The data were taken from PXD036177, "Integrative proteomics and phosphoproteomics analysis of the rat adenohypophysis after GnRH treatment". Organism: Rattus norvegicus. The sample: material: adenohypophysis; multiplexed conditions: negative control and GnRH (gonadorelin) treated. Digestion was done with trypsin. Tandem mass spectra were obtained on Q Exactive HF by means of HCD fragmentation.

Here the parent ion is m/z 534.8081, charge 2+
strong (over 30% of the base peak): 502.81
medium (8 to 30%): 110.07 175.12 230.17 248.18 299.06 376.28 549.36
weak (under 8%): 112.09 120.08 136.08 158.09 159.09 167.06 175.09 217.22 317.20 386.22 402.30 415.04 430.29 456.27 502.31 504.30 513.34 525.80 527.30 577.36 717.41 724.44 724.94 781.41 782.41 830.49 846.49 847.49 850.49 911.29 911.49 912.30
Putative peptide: (tmt)-SIFM(ox)GLR (prob. 0.99)
Modified residues: a TMT 6/10/11-plex tag on the N-terminus and oxidation on M4; Formula: C45[13C]4H82N11[15N]O12S; Precursor mass error: +1.5 ppm; Matched intensity: 59%; Bond coverage: 5 of 6; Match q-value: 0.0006; From protein: Transcription factor RFX3 (Rfx3, A0A8I6AF97); Protein's organism: Rattus norvegicus; Neutral mass: 1067.602 Da
Fragment ions:
- imm R-NH3, 112.09
- imm F, 120.08
- y1-NH3, 158.09
- y1, 175.12
- tag ion, 230.17
- b1, 317.20
- a2, 402.30
- b2, 430.29
- precursor-CH4SO^2+, 502.81
- precursor-H2O^2+, 525.80
- a3, 549.36
- b3, 577.36
- b5-CH4SO, 717.41
- b5, 781.41